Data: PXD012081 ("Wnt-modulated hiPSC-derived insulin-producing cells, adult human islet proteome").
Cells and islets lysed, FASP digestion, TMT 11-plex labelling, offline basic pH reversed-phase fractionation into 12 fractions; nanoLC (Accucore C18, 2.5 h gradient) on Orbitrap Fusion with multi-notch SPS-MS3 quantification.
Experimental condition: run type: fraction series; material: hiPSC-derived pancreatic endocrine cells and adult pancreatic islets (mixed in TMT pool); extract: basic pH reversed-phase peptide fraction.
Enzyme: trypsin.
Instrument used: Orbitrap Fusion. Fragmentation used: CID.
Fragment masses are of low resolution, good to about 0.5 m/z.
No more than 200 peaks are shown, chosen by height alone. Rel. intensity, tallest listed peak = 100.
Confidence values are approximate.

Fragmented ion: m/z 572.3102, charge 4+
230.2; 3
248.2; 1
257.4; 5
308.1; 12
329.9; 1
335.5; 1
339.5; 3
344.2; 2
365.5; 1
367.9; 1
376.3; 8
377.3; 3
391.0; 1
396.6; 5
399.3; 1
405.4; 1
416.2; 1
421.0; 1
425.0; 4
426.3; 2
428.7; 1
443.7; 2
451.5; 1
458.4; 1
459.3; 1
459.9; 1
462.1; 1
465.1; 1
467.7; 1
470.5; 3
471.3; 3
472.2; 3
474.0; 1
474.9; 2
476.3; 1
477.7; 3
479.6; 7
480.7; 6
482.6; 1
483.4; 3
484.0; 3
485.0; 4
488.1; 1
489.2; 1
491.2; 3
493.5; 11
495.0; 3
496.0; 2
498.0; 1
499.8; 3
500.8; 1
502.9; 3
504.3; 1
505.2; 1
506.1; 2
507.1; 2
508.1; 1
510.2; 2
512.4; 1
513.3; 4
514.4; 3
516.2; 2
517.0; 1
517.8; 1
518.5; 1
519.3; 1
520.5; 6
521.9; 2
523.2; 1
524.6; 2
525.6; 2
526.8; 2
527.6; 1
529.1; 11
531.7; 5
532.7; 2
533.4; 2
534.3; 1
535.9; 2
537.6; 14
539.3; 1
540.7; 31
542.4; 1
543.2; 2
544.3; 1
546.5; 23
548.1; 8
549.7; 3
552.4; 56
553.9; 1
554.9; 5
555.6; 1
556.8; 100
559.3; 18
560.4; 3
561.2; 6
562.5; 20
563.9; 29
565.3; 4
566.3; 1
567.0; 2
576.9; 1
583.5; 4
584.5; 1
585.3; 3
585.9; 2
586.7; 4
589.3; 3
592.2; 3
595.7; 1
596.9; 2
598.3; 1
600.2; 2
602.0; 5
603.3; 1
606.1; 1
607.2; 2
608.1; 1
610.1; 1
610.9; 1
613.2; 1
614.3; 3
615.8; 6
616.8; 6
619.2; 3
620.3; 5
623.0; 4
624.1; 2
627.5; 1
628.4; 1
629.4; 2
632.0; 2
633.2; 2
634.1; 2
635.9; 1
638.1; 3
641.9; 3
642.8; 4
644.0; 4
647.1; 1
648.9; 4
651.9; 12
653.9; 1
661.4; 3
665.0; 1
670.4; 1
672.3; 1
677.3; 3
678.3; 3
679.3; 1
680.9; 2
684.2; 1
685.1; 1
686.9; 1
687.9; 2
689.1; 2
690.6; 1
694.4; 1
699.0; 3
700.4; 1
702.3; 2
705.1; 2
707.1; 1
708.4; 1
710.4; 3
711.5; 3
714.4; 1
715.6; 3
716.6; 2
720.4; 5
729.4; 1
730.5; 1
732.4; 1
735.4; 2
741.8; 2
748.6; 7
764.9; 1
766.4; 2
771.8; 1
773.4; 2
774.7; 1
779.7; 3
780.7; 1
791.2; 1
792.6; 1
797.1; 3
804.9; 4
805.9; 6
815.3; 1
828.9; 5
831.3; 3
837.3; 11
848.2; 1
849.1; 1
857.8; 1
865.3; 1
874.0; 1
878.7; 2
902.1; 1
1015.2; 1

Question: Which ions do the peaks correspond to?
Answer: 308.1 = y3^2 | 344.2 = b1 | 376.3 = y1 | 377.3 = y1 isotope | 493.5 = b7^2 or y11-H2O^3 | 513.3 = y2 | 529.1 = b8^2 | 537.6 = y12^3 | 559.3 = y7^2 | 837.3 = b13^2

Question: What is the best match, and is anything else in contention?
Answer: (tmt)-NPVHNGHALLM(ox)QDTHK(tmt) [0.99]

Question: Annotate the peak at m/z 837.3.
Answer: m/z 837.3 is identified as b13^2, representing the first 13 residues (NPVHNGHALLMQD), charge 2+.

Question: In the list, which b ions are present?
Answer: b1, b8 and b13.

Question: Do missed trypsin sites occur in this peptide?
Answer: Zero missed sites.